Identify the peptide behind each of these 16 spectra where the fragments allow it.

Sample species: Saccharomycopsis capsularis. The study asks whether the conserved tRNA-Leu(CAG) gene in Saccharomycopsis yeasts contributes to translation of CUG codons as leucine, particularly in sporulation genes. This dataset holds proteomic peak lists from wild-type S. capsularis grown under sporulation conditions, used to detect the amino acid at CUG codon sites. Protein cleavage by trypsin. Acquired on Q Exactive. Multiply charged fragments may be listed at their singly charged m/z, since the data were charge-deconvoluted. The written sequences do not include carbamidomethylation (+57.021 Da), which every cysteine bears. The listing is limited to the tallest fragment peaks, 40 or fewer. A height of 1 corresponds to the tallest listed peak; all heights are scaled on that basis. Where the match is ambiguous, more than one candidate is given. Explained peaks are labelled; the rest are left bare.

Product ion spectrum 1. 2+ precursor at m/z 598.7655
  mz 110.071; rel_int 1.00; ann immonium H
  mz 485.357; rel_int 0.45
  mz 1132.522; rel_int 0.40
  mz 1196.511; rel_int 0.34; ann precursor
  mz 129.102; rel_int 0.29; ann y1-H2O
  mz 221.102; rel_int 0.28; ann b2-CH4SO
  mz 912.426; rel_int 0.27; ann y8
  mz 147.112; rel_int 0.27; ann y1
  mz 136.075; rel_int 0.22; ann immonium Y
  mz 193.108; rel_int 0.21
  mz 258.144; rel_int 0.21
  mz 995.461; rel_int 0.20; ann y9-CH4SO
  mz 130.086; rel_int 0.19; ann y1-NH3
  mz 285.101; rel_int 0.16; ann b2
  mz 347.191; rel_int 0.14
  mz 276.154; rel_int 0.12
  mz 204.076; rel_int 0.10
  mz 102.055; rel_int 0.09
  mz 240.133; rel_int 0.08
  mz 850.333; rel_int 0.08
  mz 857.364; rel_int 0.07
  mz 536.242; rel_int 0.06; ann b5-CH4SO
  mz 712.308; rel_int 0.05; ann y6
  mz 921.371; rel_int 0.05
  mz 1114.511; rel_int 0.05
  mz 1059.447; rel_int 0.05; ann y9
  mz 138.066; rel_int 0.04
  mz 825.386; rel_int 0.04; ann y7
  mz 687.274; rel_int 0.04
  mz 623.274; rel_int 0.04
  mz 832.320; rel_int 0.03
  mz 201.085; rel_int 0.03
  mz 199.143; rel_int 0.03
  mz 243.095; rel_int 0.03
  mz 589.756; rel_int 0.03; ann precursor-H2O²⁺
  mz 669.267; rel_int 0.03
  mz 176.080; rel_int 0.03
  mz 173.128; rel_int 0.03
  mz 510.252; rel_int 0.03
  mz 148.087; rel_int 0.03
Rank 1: HM[+15.9949]SLDTYADK
Certainty: almost certain

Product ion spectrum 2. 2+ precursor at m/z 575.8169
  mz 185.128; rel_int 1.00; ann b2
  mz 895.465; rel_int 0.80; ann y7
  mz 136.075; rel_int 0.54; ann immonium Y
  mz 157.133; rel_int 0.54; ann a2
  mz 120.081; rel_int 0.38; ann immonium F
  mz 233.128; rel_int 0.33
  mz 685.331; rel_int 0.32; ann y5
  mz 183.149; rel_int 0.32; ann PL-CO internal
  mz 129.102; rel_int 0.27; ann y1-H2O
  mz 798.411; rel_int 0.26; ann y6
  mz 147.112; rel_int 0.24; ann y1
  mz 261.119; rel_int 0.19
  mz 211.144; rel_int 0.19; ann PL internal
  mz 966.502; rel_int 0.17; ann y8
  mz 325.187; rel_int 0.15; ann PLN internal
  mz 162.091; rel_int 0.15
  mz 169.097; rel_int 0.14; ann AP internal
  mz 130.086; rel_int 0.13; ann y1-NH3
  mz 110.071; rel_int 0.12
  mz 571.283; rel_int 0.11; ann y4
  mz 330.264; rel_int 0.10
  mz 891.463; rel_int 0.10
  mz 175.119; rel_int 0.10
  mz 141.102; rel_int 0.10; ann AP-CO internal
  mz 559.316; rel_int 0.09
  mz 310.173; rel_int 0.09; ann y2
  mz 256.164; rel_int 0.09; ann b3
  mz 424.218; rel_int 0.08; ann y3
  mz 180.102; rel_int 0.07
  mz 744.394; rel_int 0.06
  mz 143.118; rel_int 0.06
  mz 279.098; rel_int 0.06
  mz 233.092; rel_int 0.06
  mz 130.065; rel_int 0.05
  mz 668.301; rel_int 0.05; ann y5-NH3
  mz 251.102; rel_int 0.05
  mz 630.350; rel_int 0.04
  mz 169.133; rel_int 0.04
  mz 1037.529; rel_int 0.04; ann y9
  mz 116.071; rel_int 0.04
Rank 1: IAAPLNFNYK
Certainty: almost certain

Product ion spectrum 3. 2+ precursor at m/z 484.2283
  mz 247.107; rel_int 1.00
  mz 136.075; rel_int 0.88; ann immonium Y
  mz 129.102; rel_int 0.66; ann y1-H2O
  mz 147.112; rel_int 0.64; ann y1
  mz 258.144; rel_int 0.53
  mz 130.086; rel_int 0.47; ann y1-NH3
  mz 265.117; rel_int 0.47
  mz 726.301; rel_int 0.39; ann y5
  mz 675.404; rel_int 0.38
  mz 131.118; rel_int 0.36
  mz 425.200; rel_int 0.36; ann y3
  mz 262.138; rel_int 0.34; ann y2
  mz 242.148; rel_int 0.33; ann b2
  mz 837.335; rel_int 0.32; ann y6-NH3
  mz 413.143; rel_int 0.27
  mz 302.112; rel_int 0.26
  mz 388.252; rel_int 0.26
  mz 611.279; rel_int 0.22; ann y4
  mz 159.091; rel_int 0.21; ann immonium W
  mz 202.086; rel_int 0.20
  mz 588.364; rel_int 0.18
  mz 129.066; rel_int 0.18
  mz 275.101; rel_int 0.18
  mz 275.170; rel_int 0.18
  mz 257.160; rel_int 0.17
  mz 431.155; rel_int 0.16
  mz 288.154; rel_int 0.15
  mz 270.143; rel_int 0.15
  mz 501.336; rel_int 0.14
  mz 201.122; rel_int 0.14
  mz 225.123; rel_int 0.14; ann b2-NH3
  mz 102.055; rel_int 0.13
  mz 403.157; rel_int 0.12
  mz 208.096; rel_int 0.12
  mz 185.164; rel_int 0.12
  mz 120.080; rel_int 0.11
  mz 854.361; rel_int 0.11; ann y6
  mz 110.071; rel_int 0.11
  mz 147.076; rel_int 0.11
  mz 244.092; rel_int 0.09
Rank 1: IQDWYDK
Certainty: almost certain

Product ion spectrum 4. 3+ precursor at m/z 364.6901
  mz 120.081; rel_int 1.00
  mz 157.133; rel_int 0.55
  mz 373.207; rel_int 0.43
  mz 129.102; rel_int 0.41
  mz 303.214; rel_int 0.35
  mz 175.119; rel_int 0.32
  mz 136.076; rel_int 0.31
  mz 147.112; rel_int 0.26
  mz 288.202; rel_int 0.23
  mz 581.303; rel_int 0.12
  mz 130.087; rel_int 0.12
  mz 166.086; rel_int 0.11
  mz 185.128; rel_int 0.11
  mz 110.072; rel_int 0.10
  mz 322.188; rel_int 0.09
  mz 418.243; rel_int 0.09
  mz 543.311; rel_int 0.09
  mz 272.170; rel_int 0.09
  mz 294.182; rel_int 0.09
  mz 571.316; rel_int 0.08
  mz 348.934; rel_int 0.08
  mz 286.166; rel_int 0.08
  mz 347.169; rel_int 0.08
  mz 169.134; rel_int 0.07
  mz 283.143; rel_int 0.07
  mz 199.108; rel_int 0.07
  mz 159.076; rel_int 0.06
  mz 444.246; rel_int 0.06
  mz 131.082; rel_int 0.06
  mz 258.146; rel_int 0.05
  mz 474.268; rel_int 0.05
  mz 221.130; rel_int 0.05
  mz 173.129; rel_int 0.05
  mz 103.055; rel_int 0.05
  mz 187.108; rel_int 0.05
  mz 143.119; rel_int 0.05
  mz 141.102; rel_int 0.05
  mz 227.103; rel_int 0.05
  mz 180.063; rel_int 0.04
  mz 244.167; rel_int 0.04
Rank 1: no reliable match

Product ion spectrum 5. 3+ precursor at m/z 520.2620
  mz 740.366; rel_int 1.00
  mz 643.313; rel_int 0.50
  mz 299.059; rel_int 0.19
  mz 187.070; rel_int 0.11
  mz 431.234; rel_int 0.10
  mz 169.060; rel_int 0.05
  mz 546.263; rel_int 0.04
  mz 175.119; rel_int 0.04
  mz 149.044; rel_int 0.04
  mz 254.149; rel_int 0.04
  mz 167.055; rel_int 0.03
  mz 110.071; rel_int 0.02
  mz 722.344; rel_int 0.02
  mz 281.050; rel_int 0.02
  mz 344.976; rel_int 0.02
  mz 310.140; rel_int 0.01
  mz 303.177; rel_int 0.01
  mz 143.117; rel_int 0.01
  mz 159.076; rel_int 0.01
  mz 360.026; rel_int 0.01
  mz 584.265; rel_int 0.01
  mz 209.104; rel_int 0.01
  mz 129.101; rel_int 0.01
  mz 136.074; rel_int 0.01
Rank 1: unidentified

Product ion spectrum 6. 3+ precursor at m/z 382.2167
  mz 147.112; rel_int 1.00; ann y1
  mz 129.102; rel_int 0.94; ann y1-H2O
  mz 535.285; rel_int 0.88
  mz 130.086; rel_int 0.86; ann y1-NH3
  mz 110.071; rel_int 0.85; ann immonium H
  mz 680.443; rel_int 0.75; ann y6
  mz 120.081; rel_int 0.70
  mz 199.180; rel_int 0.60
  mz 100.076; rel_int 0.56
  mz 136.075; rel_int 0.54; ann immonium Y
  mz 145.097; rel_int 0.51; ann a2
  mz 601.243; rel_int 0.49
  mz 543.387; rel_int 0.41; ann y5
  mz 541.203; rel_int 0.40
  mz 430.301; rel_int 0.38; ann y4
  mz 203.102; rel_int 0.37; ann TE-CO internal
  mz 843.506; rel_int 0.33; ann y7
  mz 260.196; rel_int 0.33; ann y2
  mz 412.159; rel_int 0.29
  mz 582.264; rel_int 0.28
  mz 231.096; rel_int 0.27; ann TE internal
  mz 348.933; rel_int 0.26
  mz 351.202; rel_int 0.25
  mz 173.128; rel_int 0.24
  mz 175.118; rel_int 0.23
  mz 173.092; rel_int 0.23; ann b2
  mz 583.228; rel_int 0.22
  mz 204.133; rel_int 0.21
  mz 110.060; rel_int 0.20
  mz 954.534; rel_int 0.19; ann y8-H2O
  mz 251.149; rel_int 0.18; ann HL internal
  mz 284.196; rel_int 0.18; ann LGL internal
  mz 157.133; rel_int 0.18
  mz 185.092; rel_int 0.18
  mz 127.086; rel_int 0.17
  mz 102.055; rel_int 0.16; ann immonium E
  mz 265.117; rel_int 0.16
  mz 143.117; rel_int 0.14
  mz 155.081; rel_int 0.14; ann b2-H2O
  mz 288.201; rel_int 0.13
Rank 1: ATEYHLGLLK
Certainty: almost certain

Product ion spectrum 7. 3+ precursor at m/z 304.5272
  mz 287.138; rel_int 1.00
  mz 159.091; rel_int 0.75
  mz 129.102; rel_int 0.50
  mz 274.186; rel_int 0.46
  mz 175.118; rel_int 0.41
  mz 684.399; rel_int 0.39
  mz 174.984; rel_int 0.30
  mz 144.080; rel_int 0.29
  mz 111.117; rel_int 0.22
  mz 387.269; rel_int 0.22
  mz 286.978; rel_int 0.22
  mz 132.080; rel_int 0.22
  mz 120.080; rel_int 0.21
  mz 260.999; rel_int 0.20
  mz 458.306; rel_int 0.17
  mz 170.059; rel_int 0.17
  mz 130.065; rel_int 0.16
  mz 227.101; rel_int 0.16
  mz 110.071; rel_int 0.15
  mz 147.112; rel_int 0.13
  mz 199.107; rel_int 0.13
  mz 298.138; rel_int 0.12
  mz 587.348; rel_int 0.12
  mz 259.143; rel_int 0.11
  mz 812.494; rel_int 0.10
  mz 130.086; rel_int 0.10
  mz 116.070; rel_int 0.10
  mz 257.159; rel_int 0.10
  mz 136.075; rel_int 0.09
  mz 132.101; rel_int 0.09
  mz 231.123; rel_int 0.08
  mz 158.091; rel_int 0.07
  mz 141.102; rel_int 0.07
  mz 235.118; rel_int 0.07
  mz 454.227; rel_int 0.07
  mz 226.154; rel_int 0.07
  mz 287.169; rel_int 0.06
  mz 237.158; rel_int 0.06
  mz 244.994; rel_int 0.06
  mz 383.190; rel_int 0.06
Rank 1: none found

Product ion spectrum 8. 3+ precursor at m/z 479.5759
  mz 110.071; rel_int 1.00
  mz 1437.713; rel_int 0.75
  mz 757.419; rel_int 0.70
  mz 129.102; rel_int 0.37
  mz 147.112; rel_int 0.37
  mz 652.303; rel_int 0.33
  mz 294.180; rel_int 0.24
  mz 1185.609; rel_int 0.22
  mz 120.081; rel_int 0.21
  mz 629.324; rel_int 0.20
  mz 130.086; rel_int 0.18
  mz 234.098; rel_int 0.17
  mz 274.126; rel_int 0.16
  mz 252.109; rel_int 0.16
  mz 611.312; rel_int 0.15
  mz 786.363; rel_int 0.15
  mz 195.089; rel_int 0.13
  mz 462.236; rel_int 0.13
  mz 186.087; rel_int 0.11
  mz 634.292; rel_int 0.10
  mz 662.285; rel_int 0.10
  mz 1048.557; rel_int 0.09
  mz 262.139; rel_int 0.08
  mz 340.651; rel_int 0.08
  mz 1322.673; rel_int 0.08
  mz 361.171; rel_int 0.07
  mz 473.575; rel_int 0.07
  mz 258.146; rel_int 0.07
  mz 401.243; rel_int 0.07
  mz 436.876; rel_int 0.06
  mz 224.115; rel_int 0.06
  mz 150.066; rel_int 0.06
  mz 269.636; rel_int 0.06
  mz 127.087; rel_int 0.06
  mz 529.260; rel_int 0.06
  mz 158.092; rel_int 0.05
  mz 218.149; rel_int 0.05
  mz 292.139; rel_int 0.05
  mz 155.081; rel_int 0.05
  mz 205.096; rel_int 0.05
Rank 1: no reliable match

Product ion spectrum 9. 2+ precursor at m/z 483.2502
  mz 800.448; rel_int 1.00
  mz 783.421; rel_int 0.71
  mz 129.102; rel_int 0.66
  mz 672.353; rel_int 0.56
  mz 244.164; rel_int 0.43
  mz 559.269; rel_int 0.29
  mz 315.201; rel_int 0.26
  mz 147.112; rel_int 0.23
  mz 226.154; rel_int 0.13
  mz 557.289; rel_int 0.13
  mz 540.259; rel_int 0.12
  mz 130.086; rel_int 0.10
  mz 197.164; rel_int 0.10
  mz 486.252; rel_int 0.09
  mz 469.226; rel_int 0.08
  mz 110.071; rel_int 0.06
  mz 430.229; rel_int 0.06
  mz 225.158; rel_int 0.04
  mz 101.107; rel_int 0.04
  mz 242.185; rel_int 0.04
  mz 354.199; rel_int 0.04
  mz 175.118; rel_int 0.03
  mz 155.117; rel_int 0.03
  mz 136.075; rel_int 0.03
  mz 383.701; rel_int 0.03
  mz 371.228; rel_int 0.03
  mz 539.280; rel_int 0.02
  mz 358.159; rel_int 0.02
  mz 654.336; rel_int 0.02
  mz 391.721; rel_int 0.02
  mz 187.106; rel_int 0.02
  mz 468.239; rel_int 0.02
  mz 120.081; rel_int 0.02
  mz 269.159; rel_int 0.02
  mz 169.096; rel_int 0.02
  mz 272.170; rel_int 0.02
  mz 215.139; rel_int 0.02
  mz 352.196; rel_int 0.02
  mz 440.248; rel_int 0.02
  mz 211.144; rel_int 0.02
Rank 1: unidentified

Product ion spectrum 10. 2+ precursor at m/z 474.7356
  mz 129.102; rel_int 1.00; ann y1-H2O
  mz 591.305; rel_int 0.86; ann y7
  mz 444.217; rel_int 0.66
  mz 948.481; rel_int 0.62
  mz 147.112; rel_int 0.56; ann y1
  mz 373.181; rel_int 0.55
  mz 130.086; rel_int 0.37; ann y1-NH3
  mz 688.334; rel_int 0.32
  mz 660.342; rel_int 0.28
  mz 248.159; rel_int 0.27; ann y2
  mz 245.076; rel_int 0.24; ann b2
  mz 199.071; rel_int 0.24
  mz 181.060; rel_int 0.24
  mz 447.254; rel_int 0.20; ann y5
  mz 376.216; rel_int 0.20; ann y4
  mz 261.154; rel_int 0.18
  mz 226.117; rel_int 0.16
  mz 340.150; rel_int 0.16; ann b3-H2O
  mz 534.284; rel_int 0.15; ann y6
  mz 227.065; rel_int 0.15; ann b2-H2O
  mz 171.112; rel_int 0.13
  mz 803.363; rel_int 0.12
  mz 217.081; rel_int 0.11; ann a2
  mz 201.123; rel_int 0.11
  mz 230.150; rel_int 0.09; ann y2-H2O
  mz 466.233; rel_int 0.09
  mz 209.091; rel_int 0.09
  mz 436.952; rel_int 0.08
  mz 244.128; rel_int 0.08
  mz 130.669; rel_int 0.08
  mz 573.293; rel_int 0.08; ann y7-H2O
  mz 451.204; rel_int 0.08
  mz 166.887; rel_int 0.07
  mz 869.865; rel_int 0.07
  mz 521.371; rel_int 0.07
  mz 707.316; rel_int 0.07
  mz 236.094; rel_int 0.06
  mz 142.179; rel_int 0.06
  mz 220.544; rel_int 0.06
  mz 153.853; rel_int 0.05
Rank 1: EDLGSAGATK
Certainty: almost certain

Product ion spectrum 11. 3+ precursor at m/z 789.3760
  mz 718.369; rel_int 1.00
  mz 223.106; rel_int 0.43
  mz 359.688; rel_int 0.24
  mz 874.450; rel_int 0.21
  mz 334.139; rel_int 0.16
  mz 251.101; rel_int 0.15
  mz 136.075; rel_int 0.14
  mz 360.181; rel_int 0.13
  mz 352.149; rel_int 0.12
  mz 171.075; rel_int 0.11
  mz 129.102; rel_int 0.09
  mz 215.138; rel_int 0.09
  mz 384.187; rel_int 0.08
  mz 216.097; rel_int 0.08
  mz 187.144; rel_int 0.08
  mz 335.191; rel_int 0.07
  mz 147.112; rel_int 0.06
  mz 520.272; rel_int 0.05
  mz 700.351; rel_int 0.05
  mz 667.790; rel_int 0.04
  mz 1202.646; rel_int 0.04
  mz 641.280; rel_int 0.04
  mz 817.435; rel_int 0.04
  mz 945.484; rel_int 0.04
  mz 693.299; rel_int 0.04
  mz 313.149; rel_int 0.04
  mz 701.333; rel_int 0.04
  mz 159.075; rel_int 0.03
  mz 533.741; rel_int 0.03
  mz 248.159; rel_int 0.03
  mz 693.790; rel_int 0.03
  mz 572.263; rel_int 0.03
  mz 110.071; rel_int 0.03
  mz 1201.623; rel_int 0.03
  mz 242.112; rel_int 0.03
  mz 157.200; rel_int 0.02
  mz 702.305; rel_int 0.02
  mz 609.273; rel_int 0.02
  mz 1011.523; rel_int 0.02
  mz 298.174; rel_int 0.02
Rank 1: not identified

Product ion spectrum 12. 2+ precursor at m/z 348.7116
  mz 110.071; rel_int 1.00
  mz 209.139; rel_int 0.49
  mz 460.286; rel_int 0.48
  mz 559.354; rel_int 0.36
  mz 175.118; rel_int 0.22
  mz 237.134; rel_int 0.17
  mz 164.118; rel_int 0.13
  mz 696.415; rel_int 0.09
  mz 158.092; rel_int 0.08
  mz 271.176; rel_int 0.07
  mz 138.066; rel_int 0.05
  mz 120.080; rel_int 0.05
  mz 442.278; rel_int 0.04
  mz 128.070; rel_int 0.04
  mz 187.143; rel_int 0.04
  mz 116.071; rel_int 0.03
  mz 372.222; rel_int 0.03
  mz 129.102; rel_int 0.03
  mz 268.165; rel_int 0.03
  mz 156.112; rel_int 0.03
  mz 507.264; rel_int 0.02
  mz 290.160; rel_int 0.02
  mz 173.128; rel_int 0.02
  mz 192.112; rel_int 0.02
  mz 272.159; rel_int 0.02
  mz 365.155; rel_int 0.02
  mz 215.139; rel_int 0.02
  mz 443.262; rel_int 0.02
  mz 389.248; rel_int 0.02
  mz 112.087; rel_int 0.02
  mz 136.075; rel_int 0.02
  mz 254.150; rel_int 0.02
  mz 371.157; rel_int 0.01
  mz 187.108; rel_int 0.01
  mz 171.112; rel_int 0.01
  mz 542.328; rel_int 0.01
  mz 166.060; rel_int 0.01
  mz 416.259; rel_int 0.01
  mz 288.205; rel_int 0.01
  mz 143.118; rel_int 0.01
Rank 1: no confident match

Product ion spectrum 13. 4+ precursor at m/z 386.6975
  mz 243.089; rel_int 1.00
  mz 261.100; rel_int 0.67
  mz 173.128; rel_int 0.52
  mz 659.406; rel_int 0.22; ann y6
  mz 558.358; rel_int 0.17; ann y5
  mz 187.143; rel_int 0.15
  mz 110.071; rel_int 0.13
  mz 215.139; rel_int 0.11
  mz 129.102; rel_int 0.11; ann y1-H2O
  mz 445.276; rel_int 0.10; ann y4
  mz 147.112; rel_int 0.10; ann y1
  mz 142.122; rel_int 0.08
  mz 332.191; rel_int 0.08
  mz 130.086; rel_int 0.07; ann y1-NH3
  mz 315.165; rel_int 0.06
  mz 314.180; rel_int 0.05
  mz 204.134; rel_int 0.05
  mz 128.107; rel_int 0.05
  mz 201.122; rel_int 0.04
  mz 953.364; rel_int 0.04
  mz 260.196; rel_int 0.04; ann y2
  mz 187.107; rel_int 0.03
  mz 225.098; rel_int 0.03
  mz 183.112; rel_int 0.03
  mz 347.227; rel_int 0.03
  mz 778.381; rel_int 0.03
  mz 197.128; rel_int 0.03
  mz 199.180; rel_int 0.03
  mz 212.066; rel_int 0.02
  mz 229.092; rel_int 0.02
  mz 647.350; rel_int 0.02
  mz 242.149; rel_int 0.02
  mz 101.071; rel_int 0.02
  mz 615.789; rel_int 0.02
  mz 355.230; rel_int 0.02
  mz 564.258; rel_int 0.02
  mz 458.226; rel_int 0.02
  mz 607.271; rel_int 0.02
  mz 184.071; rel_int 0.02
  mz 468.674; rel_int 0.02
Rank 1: TSSDYVTMTLNALK
Certainty: highly likely

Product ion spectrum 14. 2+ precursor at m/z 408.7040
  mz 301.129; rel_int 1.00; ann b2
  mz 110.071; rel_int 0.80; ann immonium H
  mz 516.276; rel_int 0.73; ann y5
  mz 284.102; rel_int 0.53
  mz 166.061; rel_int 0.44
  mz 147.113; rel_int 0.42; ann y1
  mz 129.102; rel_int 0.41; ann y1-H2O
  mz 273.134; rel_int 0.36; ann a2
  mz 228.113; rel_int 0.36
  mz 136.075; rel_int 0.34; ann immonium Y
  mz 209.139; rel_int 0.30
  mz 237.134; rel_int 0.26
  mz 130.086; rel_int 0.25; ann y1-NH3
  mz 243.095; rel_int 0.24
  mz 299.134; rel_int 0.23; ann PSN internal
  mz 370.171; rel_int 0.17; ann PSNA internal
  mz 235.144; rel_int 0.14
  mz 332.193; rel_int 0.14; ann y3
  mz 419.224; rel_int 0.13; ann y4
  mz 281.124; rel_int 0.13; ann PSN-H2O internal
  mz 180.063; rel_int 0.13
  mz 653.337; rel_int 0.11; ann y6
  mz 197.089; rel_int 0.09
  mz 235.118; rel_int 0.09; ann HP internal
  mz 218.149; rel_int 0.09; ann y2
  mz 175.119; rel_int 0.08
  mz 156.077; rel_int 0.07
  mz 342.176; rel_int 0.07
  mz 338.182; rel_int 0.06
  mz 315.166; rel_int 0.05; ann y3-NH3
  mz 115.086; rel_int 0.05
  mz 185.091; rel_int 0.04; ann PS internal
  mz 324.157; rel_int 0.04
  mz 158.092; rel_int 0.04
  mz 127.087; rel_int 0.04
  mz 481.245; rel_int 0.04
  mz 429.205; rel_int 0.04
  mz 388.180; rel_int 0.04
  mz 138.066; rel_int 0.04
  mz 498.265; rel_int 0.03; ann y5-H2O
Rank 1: YHPSNAK
Certainty: almost certain

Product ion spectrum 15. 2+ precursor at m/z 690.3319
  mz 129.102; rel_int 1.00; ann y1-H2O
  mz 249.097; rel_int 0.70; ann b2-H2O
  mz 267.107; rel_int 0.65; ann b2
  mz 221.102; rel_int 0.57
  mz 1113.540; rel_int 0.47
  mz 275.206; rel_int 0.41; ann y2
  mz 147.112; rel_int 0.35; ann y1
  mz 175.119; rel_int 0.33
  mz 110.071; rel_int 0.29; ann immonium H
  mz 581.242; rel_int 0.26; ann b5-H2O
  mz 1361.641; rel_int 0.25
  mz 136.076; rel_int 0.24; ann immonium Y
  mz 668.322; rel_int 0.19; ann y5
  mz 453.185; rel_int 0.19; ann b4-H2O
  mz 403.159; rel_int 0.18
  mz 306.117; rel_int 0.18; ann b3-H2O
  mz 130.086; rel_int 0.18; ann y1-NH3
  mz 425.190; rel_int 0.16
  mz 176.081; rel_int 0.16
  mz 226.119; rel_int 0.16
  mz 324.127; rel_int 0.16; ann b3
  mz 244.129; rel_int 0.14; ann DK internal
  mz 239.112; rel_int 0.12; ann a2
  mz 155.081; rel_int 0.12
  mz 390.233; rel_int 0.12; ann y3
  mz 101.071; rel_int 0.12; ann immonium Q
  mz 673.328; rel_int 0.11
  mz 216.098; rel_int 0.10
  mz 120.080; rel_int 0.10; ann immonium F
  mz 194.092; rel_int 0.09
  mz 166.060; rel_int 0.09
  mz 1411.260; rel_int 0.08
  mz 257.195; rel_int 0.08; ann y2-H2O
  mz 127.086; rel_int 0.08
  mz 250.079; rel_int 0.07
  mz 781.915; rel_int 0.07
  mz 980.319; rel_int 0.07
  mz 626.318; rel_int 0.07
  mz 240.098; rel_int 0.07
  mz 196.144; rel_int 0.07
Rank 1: EHGFQIYDDKK
Certainty: almost certain

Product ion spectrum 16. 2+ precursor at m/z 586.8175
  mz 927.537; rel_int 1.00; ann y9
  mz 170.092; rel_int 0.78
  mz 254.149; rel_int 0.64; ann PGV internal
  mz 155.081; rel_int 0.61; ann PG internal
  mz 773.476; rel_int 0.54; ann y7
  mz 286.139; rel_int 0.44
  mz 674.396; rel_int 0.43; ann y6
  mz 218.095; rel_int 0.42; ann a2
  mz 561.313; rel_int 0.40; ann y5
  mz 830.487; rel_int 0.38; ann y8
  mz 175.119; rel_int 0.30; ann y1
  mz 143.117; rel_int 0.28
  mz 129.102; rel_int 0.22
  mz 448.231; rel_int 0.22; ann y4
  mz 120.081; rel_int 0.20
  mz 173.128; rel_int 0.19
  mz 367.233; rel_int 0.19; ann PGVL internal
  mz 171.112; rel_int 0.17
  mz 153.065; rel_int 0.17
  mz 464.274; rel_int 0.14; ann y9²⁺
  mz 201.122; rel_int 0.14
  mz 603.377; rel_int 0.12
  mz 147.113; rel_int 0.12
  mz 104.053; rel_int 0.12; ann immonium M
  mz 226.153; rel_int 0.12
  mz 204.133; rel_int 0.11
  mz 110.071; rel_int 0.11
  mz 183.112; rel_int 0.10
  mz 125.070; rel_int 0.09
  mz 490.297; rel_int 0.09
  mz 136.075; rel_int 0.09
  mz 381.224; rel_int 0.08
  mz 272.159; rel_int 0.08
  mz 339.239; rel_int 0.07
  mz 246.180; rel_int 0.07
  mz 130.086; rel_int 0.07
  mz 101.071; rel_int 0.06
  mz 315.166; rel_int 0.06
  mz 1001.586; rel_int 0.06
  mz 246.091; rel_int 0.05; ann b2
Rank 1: NMPGVLIAMAR
Certainty: almost certain